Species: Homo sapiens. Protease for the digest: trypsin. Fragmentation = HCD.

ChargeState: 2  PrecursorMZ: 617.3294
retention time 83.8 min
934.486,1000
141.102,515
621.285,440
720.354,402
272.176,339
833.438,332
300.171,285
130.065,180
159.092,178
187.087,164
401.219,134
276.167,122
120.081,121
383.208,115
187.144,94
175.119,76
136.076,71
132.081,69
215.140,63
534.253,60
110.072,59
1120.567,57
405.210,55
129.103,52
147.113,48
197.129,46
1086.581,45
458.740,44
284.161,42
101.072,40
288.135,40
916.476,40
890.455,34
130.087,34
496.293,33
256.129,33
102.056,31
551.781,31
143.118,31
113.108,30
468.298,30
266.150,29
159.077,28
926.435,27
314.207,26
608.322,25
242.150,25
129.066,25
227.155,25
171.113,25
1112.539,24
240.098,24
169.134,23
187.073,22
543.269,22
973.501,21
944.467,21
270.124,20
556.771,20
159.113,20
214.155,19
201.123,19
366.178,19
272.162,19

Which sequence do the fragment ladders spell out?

The precursor sits at m/z 617.3294 with charge 2+, so the neutral mass is 1232.644 Da.

For the y series, read from the C-terminus and start from water plus a proton (19.018):
y1 175.119: +156.101 = R
y2 276.167: +101.048 = T
y3 405.210: +129.043 = a gap consistent with E
y4 534.253: +129.043 = E
y5 621.285: +87.032 = S
y6 720.354: +99.069 = V
y7 833.438: +113.084 = L/I
y8 934.486: +101.048 = T
y9 1120.567: +186.081 = W
MH+ exceeds the last y ion by 113.08, corresponding to L/I

Reading from the N-terminal end, the b series starts at a proton (1.007):
b2 300.171: +299.164 = a gap, perhaps L/I + W
b3 401.219: +101.048 = T

That gives LWTLVSE{129.043}TR; these steps do not settle the rest. L = Leu or Ile.

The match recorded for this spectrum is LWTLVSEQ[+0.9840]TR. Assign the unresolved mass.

129.043 Da is Q[+0.9840], whose residues add up to 129.043.
Calculated mass 1232.640 Da; observed 1232.644 Da.

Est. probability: 0.99
Identified fragments: y8 934.486, y5 621.285, y6 720.354, a2 272.176, y7 833.438, b2 300.171, Imm-W 159.092, b3 401.219, y2 276.167, b3-H2O 383.208, internal TL-CO 187.144, y1 175.119, internal TL 215.140, y4 534.253, y9 1120.567, y3 405.210, internal TL-H2O 197.129, y8-H2O++ 458.740, internal WT 288.135, y8-H2O 916.476, b4-H2O 496.293, Imm-E 102.056, y9-H2O++ 551.781, internal TLV 314.207, precursor-H2O++ 608.322, internal WT-H2O 270.124